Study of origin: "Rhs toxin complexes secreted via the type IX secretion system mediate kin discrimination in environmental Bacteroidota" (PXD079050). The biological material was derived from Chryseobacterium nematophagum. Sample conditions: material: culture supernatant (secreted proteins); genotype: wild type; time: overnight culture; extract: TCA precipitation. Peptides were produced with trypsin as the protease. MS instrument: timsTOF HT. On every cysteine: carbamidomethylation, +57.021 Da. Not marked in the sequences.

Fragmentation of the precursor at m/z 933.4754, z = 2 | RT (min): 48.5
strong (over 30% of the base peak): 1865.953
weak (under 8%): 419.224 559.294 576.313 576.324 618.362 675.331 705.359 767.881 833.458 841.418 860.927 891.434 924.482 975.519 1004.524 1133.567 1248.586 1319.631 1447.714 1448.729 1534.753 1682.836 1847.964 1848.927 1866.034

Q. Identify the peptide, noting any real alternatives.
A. {"LAFSKADELWEGMQIK": "99%"}

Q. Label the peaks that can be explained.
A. 419.224: b4 | 559.294: y5-NH3 | 576.313: y5 | 618.362: b6 | 705.359: y6 | 767.881: y13++ | 841.418: y14++ | 891.434: y7 | 924.482: parent-H2O++ | 975.519: b9 | 1004.524: y8 | 1133.567: y9 | 1248.586: y10 | 1319.631: y11 | 1447.714: y12 | 1534.753: y13 | 1865.953: parent

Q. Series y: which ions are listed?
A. y5, y6, y7, y8, y9, y10, y11, y12, y13 and y14.

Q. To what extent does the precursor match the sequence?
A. Theoretical m/z = 933.4769, thus error = -1.6 ppm.

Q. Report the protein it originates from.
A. Uncharacterized protein (D1631_12370, A0A3M7TGM6), residues 576 to 591 (not unique: other genes encoding it, 1).